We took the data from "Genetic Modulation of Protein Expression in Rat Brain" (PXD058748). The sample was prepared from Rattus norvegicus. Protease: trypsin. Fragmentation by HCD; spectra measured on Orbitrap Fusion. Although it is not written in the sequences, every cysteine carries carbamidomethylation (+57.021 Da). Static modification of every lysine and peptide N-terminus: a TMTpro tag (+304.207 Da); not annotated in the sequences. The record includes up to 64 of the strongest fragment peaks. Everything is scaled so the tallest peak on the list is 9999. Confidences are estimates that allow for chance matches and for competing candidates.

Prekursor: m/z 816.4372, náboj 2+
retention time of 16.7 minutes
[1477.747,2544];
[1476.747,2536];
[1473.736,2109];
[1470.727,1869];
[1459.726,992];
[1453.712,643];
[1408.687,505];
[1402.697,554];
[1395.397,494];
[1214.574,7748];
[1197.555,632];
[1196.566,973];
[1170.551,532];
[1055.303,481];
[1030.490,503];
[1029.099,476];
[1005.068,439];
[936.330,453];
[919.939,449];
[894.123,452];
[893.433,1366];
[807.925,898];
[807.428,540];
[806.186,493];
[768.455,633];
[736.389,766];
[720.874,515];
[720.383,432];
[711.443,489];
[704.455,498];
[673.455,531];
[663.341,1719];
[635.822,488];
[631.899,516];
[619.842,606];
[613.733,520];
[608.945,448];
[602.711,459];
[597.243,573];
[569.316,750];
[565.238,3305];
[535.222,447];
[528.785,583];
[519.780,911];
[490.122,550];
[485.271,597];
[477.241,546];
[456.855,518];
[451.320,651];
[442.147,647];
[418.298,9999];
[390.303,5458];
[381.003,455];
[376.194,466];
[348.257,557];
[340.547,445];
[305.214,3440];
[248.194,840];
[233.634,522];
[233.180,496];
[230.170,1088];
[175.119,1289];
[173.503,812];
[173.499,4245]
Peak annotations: y1 = 175.119; y3 = 376.194; y4 = 477.241; y6 = 663.341; y8 = 893.433; y9 = 1030.490; y11 = 1214.574; b1 = 418.298; b6^2 = 485.271; b7^2 = 528.785; y11-H2O = 1196.566; y11-NH3 = 1197.555; b7-H2O^2 = 519.780; b8-H2O^2 = 569.316; b9-H2O^2 = 619.842; b11-H2O^2 = 720.383; b11-NH3^2 = 720.874; a1 = 390.303; precursor-H2O^2 = 807.428; precursor-NH3^2 = 807.925; intact tag = 305.214
Candidates, best first: {"LPSHTESVTSNR": 0.99}
Modifications: only the fixed ones; Formula: C62[13C]7H115N19[15N]2O24; Theoretical neutral mass: 1630.8599 Da; Backbone bonds with an ion: 8 of 11; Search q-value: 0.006; Taxon: Rattus norvegicus; Observed mass: 1630.860 Da